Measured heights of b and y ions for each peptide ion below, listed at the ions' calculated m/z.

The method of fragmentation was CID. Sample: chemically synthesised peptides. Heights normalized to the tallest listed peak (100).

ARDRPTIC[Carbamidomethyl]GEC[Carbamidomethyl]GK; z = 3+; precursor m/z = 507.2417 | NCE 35
147.113 <3> y(1)
172.090 <1> b(3) 2+
204.134 <12> y(2)
228.146 <6> b(2)
247.107 <1> y(4) 2+
250.140 <7> b(4) 2+
275.618 <1> y(5) 2+
343.172 <18> b(3)
355.633 <19> y(6) 2+
364.165 <33> y(3)
405.733 <5> b(7) 2+
412.175 <6> y(7) 2+
462.699 <7> y(8) 2+
485.748 <52> b(8) 2+
493.208 <14> y(4)
514.259 <10> b(9) 2+
550.229 <12> y(5)
578.780 <100> b(10) 2+
589.276 <15> y(10) 2+
596.326 <3> b(5)
646.790 <22> y(11) 2+
658.795 <43> b(11) 2+
687.306 <85> b(12) 2+
697.374 <8> b(6)
710.260 <21> y(6)
724.840 <3> y(12) 2+
810.458 <3> b(7)
823.344 <4> y(7)
924.391 <1> y(8)
970.489 <1> b(8)
1021.444 <4> y(9)
1027.510 <1> b(9)

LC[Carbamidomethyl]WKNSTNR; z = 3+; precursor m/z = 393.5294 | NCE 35
145.085 <1> y(2) 2+
175.119 <1> y(1)
195.608 <1> y(3) 2+
239.124 <1> y(4) 2+
274.122 <17> b(2)
289.162 <3> y(2)
294.652 <2> b(4) 2+
296.146 <1> y(5) 2+
351.673 <2> b(5) 2+
360.193 <4> y(6) 2+
390.210 <1> y(3)
395.189 <1> b(6) 2+
453.233 <100> y(7) 2+
460.201 <1> b(3)
477.242 <5> y(4)
502.735 <1> b(8) 2+
533.248 <53> y(8) 2+
588.296 <2> b(4)
591.284 <6> y(5)
702.339 <1> b(5)
719.379 <1> y(6)
789.371 <1> b(6)
890.419 <1> b(7)
905.459 <1> y(7)

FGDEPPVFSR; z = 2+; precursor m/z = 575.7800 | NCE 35
175.119 <1> y(1)
205.097 <3> b(2)
262.151 <4> y(2)
303.174 <2> y(5) 2+
320.124 <16> b(3)
351.700 <18> y(6) 2+
409.219 <15> y(3)
416.222 <1> y(7) 2+
449.167 <46> b(4)
473.735 <2> y(8) 2+
502.246 <1> y(9) 2+
508.288 <1> y(4)
546.219 <4> b(5)
605.341 <15> y(5)
643.272 <1> b(6)
702.393 <100> y(6)
742.341 <8> b(7)
831.436 <9> y(7)
889.409 <3> b(8)
946.463 <7> y(8)
976.441 <1> b(9)
1003.484 <3> y(9)

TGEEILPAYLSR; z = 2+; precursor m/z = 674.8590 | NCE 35
262.151 <2> y(2)
288.119 <4> b(3)
375.235 <4> y(3)
410.240 <1> y(7) 2+
417.162 <9> b(4)
530.246 <24> b(5)
531.303 <7> y(9) 2+
538.298 <3> y(4)
609.336 <2> y(5)
624.335 <1> y(11) 2+
643.330 <47> b(6)
706.388 <100> y(6)
740.383 <1> b(7)
811.420 <2> b(8)
819.472 <58> y(7)
932.556 <13> y(8)
974.483 <4> b(9)
1061.599 <6> y(9)
1087.567 <3> b(10)
1174.599 <1> b(11)
1190.642 <1> y(10)
1247.663 <1> y(11)

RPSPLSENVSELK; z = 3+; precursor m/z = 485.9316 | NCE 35
147.113 <3> y(1)
171.100 <1> b(3) 2+
195.123 <1> y(3) 2+
219.627 <7> b(4) 2+
238.639 <1> y(4) 2+
254.161 <21> b(2)
260.197 <13> y(2)
276.169 <10> b(5) 2+
288.174 <3> y(5) 2+
319.685 <15> b(6) 2+
341.193 <5> b(3)
345.195 <9> y(6) 2+
384.206 <23> b(7) 2+
389.239 <9> y(3)
409.716 <6> y(7) 2+
438.246 <6> b(4)
441.227 <47> b(8) 2+
453.232 <21> y(8) 2+
476.271 <100> y(4)
490.762 <4> b(9) 2+
509.774 <1> y(9) 2+
534.278 <14> b(10) 2+
551.330 <29> b(5)
558.301 <2> y(10) 2+
575.340 <23> y(5)
598.799 <14> b(11) 2+
601.817 <13> y(11) 2+
638.362 <13> b(6)
650.343 <1> y(12) 2+
655.341 <30> b(12) 2+
689.383 <34> y(6)
767.405 <9> b(7)
818.425 <7> y(7)
881.448 <10> b(8)
905.457 <10> y(8)
980.516 <1> b(9)
1018.542 <1> y(9)
1067.548 <1> b(10)
1196.591 <1> b(11)

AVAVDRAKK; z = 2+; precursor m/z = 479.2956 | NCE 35
147.113 <20> y(1)
171.113 <20> b(2)
242.150 <24> b(3)
309.190 <10> y(5) 2+
341.218 <16> b(4)
346.245 <7> y(3)
358.724 <23> y(6) 2+
394.243 <59> y(7) 2+
406.243 <14> b(8) 2+
443.777 <39> y(8) 2+
456.245 <56> b(5)
502.346 <44> y(4)
612.346 <16> b(6)
617.373 <40> y(5)
683.383 <23> b(7)
716.441 <16> y(6)
787.478 <57> y(7)
811.478 <100> b(8)

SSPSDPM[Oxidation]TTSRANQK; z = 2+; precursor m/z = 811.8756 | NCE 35
275.171 <1> y(2)
389.214 <1> y(3)
453.244 <1> y(8) 2+
460.251 <1> y(4)
474.183 <3> b(5)
526.761 <1> y(9) 2+
571.236 <1> b(6)
575.288 <100> y(10) 2+
616.353 <1> y(5)
617.772 <1> b(12) 2+
632.801 <3> y(11) 2+
676.317 <1> y(12) 2+
703.385 <4> y(6)
718.271 <1> b(7)
724.844 <47> y(13) 2+
738.823 <2> b(14) 2+
768.360 <1> y(14) 2+
804.432 <5> y(7)
819.319 <1> b(8)
905.480 <5> y(8)
920.367 <1> b(9)
1007.399 <1> b(10)
1052.515 <1> y(9)
1149.568 <20> y(10)
1163.500 <1> b(11)
1234.537 <2> b(12)
1264.595 <1> y(11)
1348.580 <1> b(13)
1351.627 <1> y(12)
1448.680 <1> y(13)
1476.638 <1> b(14)

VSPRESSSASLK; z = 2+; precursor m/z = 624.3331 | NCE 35
187.108 <3> b(2)
260.197 <15> y(2)
284.160 <1> b(3)
340.185 <1> y(7) 2+
347.229 <17> y(3)
372.188 <1> b(7) 2+
418.266 <10> y(4)
440.262 <6> b(4)
451.222 <2> b(9) 2+
482.757 <2> y(9) 2+
494.738 <19> b(10) 2+
505.298 <7> y(5)
531.283 <98> y(10) 2+
551.280 <9> b(11) 2+
569.304 <12> b(5)
574.799 <30> y(11) 2+
592.330 <21> y(6)
656.336 <5> b(6)
679.362 <11> y(7)
743.368 <8> b(7)
808.405 <11> y(8)
830.400 <11> b(8)
901.437 <37> b(9)
964.506 <1> y(9)
988.469 <54> b(10)
1061.559 <16> y(10)
1101.553 <100> b(11)
1148.591 <1> y(11)

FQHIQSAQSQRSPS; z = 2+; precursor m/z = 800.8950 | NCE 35
276.134 <2> b(2)
290.135 <1> y(3)
395.196 <5> y(7) 2+
413.193 <18> b(3)
446.236 <9> y(4)
474.231 <1> y(9) 2+
526.277 <13> b(4)
538.260 <1> y(10) 2+
574.294 <5> y(5)
594.802 <1> y(11) 2+
654.336 <26> b(5)
656.331 <20> b(11) 2+
661.326 <20> y(6)
663.331 <100> y(12) 2+
699.847 <43> b(12) 2+
727.361 <2> y(13) 2+
741.368 <6> b(6)
748.374 <5> b(13) 2+
789.385 <6> y(7)
812.405 <4> b(7)
860.422 <12> y(8)
940.464 <13> b(8)
947.454 <33> y(9)
1027.496 <4> b(9)
1075.513 <45> y(10)
1155.554 <7> b(10)
1188.597 <19> y(11)
1311.655 <3> b(11)
1325.656 <8> y(12)
1398.687 <4> b(12)

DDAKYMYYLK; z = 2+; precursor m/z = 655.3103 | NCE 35
231.061 <3> b(2)
260.197 <5> y(2)
297.132 <1> b(5) 2+
302.098 <3> b(3)
359.186 <1> y(5) 2+
423.260 <7> y(3)
430.193 <3> b(4)
444.184 <1> b(7) 2+
504.765 <19> y(7) 2+
525.716 <2> b(8) 2+
540.283 <92> y(8) 2+
582.258 <4> b(9) 2+
586.324 <15> y(4)
593.257 <12> b(5)
597.797 <45> y(9) 2+
717.364 <28> y(5)
724.297 <6> b(6)
880.427 <100> y(6)
887.360 <9> b(7)
1008.522 <12> y(7)
1050.424 <12> b(8)
1079.559 <3> y(8)
1163.508 <13> b(9)
1194.586 <1> y(9)

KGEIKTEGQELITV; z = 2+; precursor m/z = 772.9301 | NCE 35
219.134 <1> y(2)
315.166 <3> b(3)
332.218 <1> y(3)
422.232 <1> b(8) 2+
428.250 <11> b(4)
445.302 <1> y(4)
486.261 <1> b(9) 2+
550.783 <6> b(10) 2+
556.345 <8> b(5)
559.309 <1> y(10) 2+
574.345 <1> y(5)
607.325 <30> b(11) 2+
657.393 <14> b(6)
663.867 <100> b(12) 2+
702.403 <1> y(6)
714.391 <41> b(13) 2+
759.425 <1> y(7)
786.436 <7> b(7)
843.457 <2> b(8)
888.467 <1> y(8)
971.516 <6> b(9)
989.515 <2> y(9)
1100.558 <4> b(10)
1117.610 <3> y(10)
1213.642 <8> b(11)
1230.694 <2> y(11)
1326.726 <5> b(12)
1359.737 <1> y(12)
1416.758 <3> y(13)
1427.774 <1> b(13)

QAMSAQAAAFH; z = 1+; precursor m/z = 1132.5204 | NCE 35
374.182 <13> y(3)
418.175 <2> b(4)
445.219 <15> y(4)
489.213 <7> b(5)
516.257 <23> y(5)
617.271 <5> b(6)
644.315 <11> y(6)
688.308 <6> b(7)
715.352 <11> y(7)
759.345 <16> b(8)
802.384 <20> y(8)
830.383 <45> b(9)
933.425 <21> y(9)
977.451 <100> b(10)
1004.462 <4> y(10)

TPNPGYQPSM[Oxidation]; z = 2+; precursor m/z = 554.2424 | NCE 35
166.053 <11> y(1)
199.108 <5> b(2)
253.085 <8> y(2)
313.151 <4> b(3)
350.138 <92> y(3)
410.203 <1> b(4)
467.225 <6> b(5)
478.197 <60> y(4)
630.288 <63> b(6)
641.260 <5> y(5)
698.281 <1> y(6)
758.347 <100> b(7)
795.334 <10> y(7)
855.400 <6> b(8)
909.377 <5> y(8)
942.432 <33> b(9)
1006.430 <1> y(9)

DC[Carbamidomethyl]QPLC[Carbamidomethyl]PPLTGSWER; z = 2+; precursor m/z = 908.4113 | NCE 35
304.162 <1> y(2)
404.123 <6> b(3)
473.243 <1> y(8) 2+
490.241 <2> y(3)
501.176 <2> b(4)
577.273 <2> y(4)
614.260 <8> b(5)
634.294 <7> y(5)
658.327 <1> y(11) 2+
706.853 <14> y(12) 2+
735.342 <10> y(6)
770.882 <11> y(13) 2+
774.291 <52> b(6)
848.426 <1> y(7)
871.344 <6> b(7)
945.479 <4> y(8)
968.396 <2> b(8)
1042.532 <100> y(9)
1081.480 <7> b(9)
1182.528 <4> b(10)
1202.562 <19> y(10)
1239.550 <2> b(11)
1315.646 <2> y(11)
1326.582 <4> b(12)
1412.699 <33> y(12)
1512.661 <1> b(13)
1540.758 <1> y(13)
1641.704 <4> b(14)